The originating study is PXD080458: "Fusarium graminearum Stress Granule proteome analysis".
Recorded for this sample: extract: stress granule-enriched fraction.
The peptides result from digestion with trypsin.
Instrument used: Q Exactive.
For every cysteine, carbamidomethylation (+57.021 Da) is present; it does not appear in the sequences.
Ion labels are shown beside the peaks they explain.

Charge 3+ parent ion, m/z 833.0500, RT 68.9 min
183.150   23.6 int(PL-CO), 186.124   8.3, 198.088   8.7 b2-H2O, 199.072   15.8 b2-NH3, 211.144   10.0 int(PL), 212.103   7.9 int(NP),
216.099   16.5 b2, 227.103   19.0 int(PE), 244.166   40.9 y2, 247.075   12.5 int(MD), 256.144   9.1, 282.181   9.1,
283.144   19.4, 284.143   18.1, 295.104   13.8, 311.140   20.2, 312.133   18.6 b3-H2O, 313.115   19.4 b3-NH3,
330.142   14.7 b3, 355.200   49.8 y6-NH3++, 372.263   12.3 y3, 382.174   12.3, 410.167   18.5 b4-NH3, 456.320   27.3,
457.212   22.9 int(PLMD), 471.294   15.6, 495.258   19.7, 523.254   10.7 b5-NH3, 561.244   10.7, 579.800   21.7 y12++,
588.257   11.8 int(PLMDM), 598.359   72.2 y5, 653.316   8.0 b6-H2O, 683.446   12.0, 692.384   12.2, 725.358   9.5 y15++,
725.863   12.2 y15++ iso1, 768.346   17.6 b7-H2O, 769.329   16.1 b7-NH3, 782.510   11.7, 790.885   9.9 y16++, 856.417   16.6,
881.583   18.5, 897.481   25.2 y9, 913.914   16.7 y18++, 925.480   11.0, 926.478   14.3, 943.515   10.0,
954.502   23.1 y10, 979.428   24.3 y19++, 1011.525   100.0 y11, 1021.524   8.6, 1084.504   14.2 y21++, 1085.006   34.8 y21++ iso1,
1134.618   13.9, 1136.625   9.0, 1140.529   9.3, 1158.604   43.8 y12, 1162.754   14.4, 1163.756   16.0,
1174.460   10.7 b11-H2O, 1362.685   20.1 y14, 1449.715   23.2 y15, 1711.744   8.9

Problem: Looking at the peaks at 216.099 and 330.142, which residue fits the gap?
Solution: Delta = 114.043; match: asparagine (N) (residue mass 114.043).

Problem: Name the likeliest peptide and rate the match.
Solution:
1. QSNPLMDMMSGFFGGGGGQPEKPK (very high)
Probable second peptide in the scan: YFIGKPISDLPTPALVVNLPVLK/3 at m/z 832.16, with 311.140: b2; 456.320: y4; 683.446: y6; 782.510: y7; 881.583: y8; 1134.618: b10; 1162.754: y11